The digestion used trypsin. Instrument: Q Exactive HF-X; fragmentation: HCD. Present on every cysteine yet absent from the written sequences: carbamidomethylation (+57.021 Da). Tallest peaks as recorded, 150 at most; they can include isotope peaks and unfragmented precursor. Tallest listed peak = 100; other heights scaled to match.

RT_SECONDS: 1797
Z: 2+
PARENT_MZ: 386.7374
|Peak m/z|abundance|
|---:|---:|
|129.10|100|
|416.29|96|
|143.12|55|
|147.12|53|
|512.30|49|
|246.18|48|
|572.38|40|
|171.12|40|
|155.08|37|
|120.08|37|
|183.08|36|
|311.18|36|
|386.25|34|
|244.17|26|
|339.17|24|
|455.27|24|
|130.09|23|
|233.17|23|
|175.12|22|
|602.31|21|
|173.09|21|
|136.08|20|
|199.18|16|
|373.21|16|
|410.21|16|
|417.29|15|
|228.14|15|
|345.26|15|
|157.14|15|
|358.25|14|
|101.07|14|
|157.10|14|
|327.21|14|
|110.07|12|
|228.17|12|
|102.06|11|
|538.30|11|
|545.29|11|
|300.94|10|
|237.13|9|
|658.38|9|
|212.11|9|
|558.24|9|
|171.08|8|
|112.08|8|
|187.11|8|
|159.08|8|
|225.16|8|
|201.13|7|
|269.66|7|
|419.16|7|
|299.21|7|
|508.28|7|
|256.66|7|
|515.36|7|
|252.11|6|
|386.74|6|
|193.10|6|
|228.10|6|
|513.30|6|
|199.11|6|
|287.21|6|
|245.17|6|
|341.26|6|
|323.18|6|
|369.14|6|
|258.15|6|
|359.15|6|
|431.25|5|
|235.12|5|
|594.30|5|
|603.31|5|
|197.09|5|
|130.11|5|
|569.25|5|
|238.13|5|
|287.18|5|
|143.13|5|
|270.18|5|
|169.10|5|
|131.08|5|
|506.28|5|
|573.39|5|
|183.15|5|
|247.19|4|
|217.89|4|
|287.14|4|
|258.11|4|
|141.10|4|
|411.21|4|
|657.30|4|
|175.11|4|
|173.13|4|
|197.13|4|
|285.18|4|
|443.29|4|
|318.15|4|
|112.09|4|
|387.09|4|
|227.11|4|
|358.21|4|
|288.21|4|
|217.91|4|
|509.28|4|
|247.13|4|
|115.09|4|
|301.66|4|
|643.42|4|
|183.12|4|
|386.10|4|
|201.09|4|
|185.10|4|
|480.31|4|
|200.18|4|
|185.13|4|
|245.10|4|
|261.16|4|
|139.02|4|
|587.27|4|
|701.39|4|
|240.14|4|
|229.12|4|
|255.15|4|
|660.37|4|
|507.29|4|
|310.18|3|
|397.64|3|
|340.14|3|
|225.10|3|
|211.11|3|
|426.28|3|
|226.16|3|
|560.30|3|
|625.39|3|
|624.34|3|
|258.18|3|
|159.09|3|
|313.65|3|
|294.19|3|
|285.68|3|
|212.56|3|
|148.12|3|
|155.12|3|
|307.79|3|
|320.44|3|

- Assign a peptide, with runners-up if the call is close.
  EAGVAVVK (prob. 99%)

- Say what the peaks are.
  129.10 y1-H2O
416.29 y4
147.12 y1
246.18 y2
572.38 y6
183.08 b2-H2O
339.17 b4-H2O
130.09 y1-NH3
173.09 a2
410.21 b5-H2O
417.29 y4 iso1
228.14 int. AGV
345.26 y3
327.21 int. GVAV
228.17 y2-H2O
102.06 a1
515.36 y5
386.74 precursor++
130.11 y1-H2O iso1
270.18 int. VAV
573.39 y6 iso1
247.19 y2 iso1
258.11 b3
411.21 b5-H2O iso1
509.28 b6-H2O
643.42 y7
201.09 b2
258.18 y5++
148.12 y1 iso1

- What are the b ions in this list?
  b2 and b3.

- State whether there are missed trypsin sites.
  None present.

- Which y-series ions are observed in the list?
  y1, y2, y3, y4, y5, y6 and y7.